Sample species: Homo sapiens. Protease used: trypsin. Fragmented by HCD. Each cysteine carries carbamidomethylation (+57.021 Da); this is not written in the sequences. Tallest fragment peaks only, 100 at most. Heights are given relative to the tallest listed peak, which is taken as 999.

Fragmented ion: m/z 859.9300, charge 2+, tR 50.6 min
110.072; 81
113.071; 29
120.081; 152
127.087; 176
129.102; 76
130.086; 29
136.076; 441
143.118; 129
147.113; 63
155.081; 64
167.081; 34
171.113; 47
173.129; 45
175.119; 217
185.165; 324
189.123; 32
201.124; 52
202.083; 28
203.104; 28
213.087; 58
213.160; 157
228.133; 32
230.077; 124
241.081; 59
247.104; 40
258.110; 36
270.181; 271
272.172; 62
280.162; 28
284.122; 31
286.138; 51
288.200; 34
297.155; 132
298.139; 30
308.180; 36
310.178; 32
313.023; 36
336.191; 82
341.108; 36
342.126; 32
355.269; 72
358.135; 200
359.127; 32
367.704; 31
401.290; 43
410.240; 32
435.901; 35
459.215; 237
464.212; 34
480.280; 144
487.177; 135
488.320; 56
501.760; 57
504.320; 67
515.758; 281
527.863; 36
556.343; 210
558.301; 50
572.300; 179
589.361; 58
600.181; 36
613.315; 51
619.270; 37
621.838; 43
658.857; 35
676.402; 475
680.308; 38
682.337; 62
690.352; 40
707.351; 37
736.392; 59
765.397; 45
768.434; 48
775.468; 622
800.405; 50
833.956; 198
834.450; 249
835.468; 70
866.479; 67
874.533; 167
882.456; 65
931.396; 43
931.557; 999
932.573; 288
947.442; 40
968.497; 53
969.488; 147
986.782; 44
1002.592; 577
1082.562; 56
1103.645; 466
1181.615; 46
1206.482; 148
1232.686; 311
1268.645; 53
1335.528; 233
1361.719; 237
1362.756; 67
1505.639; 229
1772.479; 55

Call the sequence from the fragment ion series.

A precursor at m/z 859.9300 with charge 2+ means a neutral mass of 1717.845 Da.

Reading the y ions from the C-terminus, with water plus a proton (19.018) as the start:
y1 175.119: +156.101 = R
y2 288.200: +113.081 = L/I
y3 401.290: +113.090 = L/I
y4 488.320: +87.030 = S
y5 589.361: +101.041 = T
y6 676.402: +87.041 = S
y7 775.468: +99.066 = V
y8 874.533: +99.065 = V
y9 931.557: +57.024 = G
y10 1002.592: +71.035 = A
y11 1103.645: +101.053 = T
y12 1232.686: +129.041 = E
y13 1361.719: +129.033 = E
From the final y ion to the whole peptide (MH+): 357.13 = a gap, left open

Take a proton (1.007) as the start and read the b series from the N-terminus:
b2 230.077: +229.070 = a mass that would fit D + N
b3 358.135: +128.058 = Q
b4 487.177: +129.042 = E

Combined: {229.070}QEETAGVVSTSLLR. These steps give only the mass of each gap. Any L could be I.

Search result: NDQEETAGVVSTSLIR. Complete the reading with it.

- ND: calculated 229.070, observed 229.070
Whole peptide: calculated 1717.848 Da, measured 1717.845.

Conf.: 0.99
Marked peaks: 175.119 (y1) | 288.200 (y2) | 401.290 (y3) | 488.320 (y4) | 589.361 (y5) | 676.402 (y6) | 775.468 (y7) | 874.533 (y8) | 931.557 (y9) | 1002.592 (y10) | 1103.645 (y11) | 1232.686 (y12) | 1361.719 (y13) | 230.077 (b2) | 358.135 (b3) | 487.177 (b4) | 736.392 (y14-H2O²⁺) | 341.108 (b3-NH3) | 202.083 (a2) | 173.129 (int SL-CO) | 201.124 (int SL) | 228.133 (int AGV) | 258.110 (int QE)